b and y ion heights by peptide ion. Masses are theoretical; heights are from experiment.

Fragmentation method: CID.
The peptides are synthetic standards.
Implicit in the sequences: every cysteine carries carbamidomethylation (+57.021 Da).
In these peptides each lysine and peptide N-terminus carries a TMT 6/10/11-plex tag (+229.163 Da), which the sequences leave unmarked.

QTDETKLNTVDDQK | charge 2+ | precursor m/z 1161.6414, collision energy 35
peak(358.229, 6) = b1
peak(376.276, 10) = y1
peak(459.276, 5) = b2
peak(504.334, 100) = y2
peak(574.303, 55) = b3
peak(619.361, 74) = y3
peak(694.893, 1) = b8++
peak(703.346, 11) = b4
peak(734.388, 22) = y4
peak(745.417, 2) = b9++
peak(759.948, 4) = y9++
peak(794.951, 5) = b10++
peak(804.394, 10) = b5
peak(810.472, 16) = y10++
peak(833.457, 10) = y5
peak(852.464, 27) = b11++
peak(874.993, 70) = y11++
peak(909.978, 53) = b12++
peak(932.507, 10) = y12++
peak(934.504, 18) = y6
peak(974.007, 8) = b13++
peak(983.031, 23) = y13++
peak(1048.547, 33) = y7
peak(1161.631, 2) = y8
peak(1274.736, 28) = b7
peak(1388.779, 15) = b8
peak(1489.826, 8) = b9
peak(1518.889, 6) = y9
peak(1588.895, 16) = b10
peak(1619.937, 15) = y10
peak(1703.922, 72) = b11
peak(1748.979, 23) = y11
peak(1818.948, 87) = b12
peak(1864.006, 3) = y12
peak(1947.007, 7) = b13
peak(1965.054, 9) = y13

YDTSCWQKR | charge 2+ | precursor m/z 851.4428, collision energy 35
peak(393.234, 3) = b1
peak(508.260, 46) = b2
peak(532.377, 3) = y2
peak(547.292, 5) = y6++
peak(597.816, 100) = y7++
peak(609.308, 5) = b3
peak(655.330, 8) = y8++
peak(660.435, 5) = y3
peak(696.340, 8) = b4
peak(764.387, 32) = b8++
peak(856.371, 3) = b5
peak(1006.545, 5) = y5
peak(1093.577, 8) = y6
peak(1170.509, 3) = b7
peak(1194.625, 54) = y7
peak(1309.652, 5) = y8
peak(1527.767, 14) = b8

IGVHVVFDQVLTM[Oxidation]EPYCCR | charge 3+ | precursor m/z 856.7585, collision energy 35
peak(248.094, 3) = y3++
peak(318.705, 8) = b4++
peak(329.625, 5) = y4++
peak(335.150, 5) = y2
peak(343.254, 10) = b1
peak(368.239, 5) = b5++
peak(378.152, 5) = y5++
peak(400.276, 3) = b2
peak(417.774, 13) = b6++
peak(491.308, 8) = b7++
peak(495.180, 8) = y3
peak(499.344, 8) = b3
peak(516.191, 3) = y7++
peak(548.821, 13) = b8++
peak(566.715, 3) = y8++
peak(612.851, 59) = b9++
peak(623.257, 10) = y9++
peak(636.403, 10) = b4
peak(658.244, 10) = y4
peak(662.385, 87) = b10++
peak(672.791, 5) = y10++
peak(718.927, 54) = b11++
peak(735.471, 18) = b5
peak(736.820, 15) = y11++
peak(755.296, 85) = y5
peak(769.451, 28) = b12++
peak(794.334, 5) = y12++
peak(834.540, 59) = b6
peak(842.968, 23) = b13++
peak(867.868, 3) = y13++
peak(884.339, 36) = y6
peak(907.490, 100) = b14++
peak(917.402, 8) = y14++
peak(956.016, 10) = b15++
peak(966.936, 8) = y15++
peak(981.608, 10) = b7
peak(1031.374, 28) = y7
peak(1035.466, 5) = y16++
peak(1037.548, 18) = b16++
peak(1085.000, 5) = y17++
peak(1096.635, 15) = b8
peak(1113.511, 5) = y18++
peak(1117.563, 18) = b17++
peak(1132.422, 38) = y8
peak(1197.578, 15) = b18++
peak(1224.694, 10) = b9
peak(1245.506, 23) = y9
peak(1323.762, 10) = b10
peak(1344.574, 5) = y10
peak(1436.846, 8) = b11
peak(1537.894, 5) = b12

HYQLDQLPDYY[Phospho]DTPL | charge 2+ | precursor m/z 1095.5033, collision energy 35
peak(330.202, 2) = y3
peak(445.229, 3) = y4
peak(530.292, 2) = b2
peak(564.306, 5) = b7++
peak(658.351, 9) = b3
peak(670.346, 6) = b9++
peak(688.259, 4) = y5
peak(751.878, 19) = b10++
peak(771.435, 12) = b4
peak(851.322, 9) = y6
peak(873.392, 23) = b11++
peak(886.462, 13) = b5
peak(930.906, 86) = b12++
peak(966.349, 38) = y7
peak(981.430, 79) = b13++
peak(1014.521, 17) = b6
peak(1029.956, 7) = b14++
peak(1063.402, 39) = y8
peak(1127.605, 100) = b7
peak(1176.486, 2) = y9
peak(1224.657, 8) = b8
peak(1304.545, 3) = y10
peak(1339.684, 7) = b9
peak(1419.572, 26) = y11
peak(1502.748, 10) = b10
peak(1532.656, 1) = y12
peak(1745.777, 5) = b11
peak(1860.804, 11) = b12
peak(1961.852, 5) = b13

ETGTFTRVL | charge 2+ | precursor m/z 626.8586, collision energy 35
peak(231.170, 8) = y2
peak(359.213, 61) = b1
peak(368.721, 3) = y6++
peak(387.271, 8) = y3
peak(460.260, 39) = b2
peak(488.319, 11) = y4
peak(511.777, 3) = b7++
peak(517.282, 17) = b3
peak(561.311, 8) = b8++
peak(635.388, 8) = y5
peak(736.435, 11) = y6
peak(765.398, 39) = b5
peak(793.457, 42) = y7
peak(866.446, 78) = b6
peak(894.504, 100) = y8

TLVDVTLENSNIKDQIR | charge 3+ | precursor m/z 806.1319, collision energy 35
peak(288.203, 1) = y2
peak(331.218, 9) = b1
peak(416.262, 47) = y3
peak(444.302, 13) = b2
peak(501.319, 5) = y6++
peak(531.289, 7) = y4
peak(543.370, 16) = b3
peak(558.340, 4) = y7++
peak(601.856, 10) = y8++
peak(658.397, 100) = b4
peak(723.399, 14) = y10++
peak(757.466, 23) = b5
peak(779.941, 30) = y11++
peak(830.465, 18) = y12++
peak(858.513, 17) = b6
peak(879.999, 92) = y13++
peak(888.546, 9) = y5
peak(937.513, 16) = y14++
peak(943.554, 16) = b13++
peak(971.597, 8) = b7
peak(987.047, 16) = y15++
peak(1001.067, 66) = b14++
peak(1001.630, 70) = y6
peak(1043.589, 26) = y16++
peak(1065.096, 18) = b15++
peak(1100.640, 18) = b8
peak(1115.673, 5) = y7
peak(1121.638, 41) = b16++
peak(1202.705, 3) = y8
peak(1214.683, 4) = b9
peak(1301.715, 2) = b10
peak(1316.748, 5) = y9
peak(1415.758, 2) = b11
peak(1445.791, 4) = y10
peak(1528.842, 3) = b12
peak(1558.875, 2) = y11
peak(1659.923, 3) = y12

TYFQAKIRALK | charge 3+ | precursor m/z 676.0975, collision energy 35
peak(331.218, 14) = b1
peak(358.753, 3) = y4++
peak(376.276, 21) = y1
peak(415.295, 4) = y5++
peak(489.360, 11) = y2
peak(494.281, 13) = b2
peak(560.397, 22) = y3
peak(593.924, 7) = y6++
peak(599.355, 12) = b6++
peak(629.442, 16) = y7++
peak(641.350, 9) = b3
peak(655.897, 70) = b7++
peak(693.471, 19) = y8++
peak(716.498, 3) = y4
peak(733.948, 25) = b8++
peak(767.006, 28) = y9++
peak(769.408, 15) = b4
peak(826.008, 23) = b10++
peak(829.582, 5) = y5
peak(840.445, 19) = b5
peak(848.537, 100) = y10++
peak(1186.840, 1) = y6
peak(1197.703, 4) = b6
peak(1257.877, 1) = y7
peak(1310.787, 3) = b7
peak(1466.888, 1) = b8
peak(1696.067, 1) = y10

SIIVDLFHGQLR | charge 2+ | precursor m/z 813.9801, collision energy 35
peak(317.202, 12) = b1
peak(430.286, 20) = b2
peak(435.751, 1) = y7++
peak(473.283, 7) = y4
peak(542.799, 2) = y9++
peak(543.370, 24) = b3
peak(577.842, 3) = b8++
peak(606.353, 5) = b9++
peak(610.342, 10) = y5
peak(642.439, 12) = b4
peak(670.382, 13) = b10++
peak(726.924, 7) = b11++
peak(757.466, 95) = b5
peak(870.550, 100) = b6
peak(985.521, 24) = y8
peak(1017.618, 14) = b7
peak(1084.590, 24) = y9
peak(1154.677, 5) = b8
peak(1197.674, 23) = y10
peak(1211.699, 1) = b9
peak(1310.758, 9) = y11
peak(1339.757, 3) = b10
peak(1452.841, 4) = b11

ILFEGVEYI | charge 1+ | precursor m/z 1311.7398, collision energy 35
peak(456.338, 12) = b2
peak(603.407, 16) = b3
peak(732.449, 37) = b4
peak(789.471, 38) = b5
peak(888.539, 55) = b6
peak(969.493, 1) = y8
peak(1017.582, 100) = b7
peak(1180.645, 76) = b8

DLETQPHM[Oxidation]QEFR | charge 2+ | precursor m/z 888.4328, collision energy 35
peak(322.187, 20) = y2
peak(345.197, 20) = b1
peak(587.324, 40) = b3
peak(688.371, 20) = b4
peak(816.430, 100) = b5
peak(960.436, 60) = y7
peak(1189.542, 40) = y9

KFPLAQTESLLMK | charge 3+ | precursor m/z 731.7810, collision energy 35
peak(294.218, 2) = b1++
peak(367.752, 11) = b2++
peak(376.276, 32) = y1
peak(410.762, 1) = y5++
peak(416.278, 3) = b3++
peak(472.820, 20) = b4++
peak(507.316, 78) = y2
peak(508.339, 44) = b5++
peak(572.368, 64) = b6++
peak(587.428, 13) = b1
peak(620.400, 68) = y3
peak(622.892, 30) = b7++
peak(625.355, 1) = y9++
peak(681.897, 39) = y10++
peak(687.413, 100) = b8++
peak(734.497, 4) = b2
peak(787.471, 74) = b10++
peak(803.957, 2) = y12++
peak(820.516, 40) = y5
peak(844.013, 82) = b11++
peak(909.534, 18) = b12++
peak(944.633, 7) = b4
peak(949.559, 18) = y6
peak(1015.670, 11) = b5
peak(1050.607, 18) = y7
peak(1143.729, 9) = b6
peak(1178.665, 4) = y8
peak(1244.777, 1) = b7
peak(1249.702, 4) = y9
peak(1459.839, 2) = y11
peak(1460.851, 2) = b9

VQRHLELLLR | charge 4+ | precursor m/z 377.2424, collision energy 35
peak(175.119, 5) = y1
peak(201.147, 4) = y3++
peak(250.824, 3) = b4+++
peak(257.689, 4) = y4++
peak(288.203, 42) = y2
peak(298.524, 2) = y7+++
peak(307.203, 6) = b3++
peak(322.211, 22) = y5++
peak(331.533, 100) = b6+++
peak(369.228, 30) = b7+++
peak(401.287, 40) = y3
peak(406.922, 3) = b8+++
peak(432.274, 19) = b5++
peak(496.796, 56) = b6++
peak(514.371, 38) = y4
peak(553.338, 60) = b7++
peak(609.880, 3) = b8++
peak(613.398, 4) = b3
peak(643.414, 4) = y5

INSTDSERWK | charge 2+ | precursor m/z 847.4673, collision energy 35
peak(343.254, 9) = b1
peak(376.276, 9) = y1
peak(457.297, 7) = b2
peak(467.769, 11) = y5++
peak(525.282, 1) = y6++
peak(544.329, 5) = b3
peak(562.355, 16) = y2
peak(566.793, 7) = b8++
peak(575.806, 2) = y7++
peak(619.322, 1) = y8++
peak(645.377, 5) = b4
peak(659.833, 3) = b9++
peak(676.344, 4) = y9++
peak(718.456, 29) = y3
peak(760.404, 100) = b5
peak(934.531, 92) = y5
peak(976.478, 18) = b7
peak(1049.558, 6) = y6
peak(1132.580, 9) = b8
peak(1150.605, 5) = y7
peak(1237.637, 8) = y8
peak(1318.659, 4) = b9
peak(1351.680, 20) = y9

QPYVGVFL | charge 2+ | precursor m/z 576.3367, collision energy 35
peak(279.170, 51) = y2
peak(358.229, 4) = b1
peak(435.260, 7) = y4
peak(534.329, 7) = y5
peak(618.345, 7) = b3
peak(717.413, 12) = b4
peak(774.435, 5) = b5
peak(794.445, 4) = y7
peak(873.503, 100) = b6
peak(1020.572, 3) = b7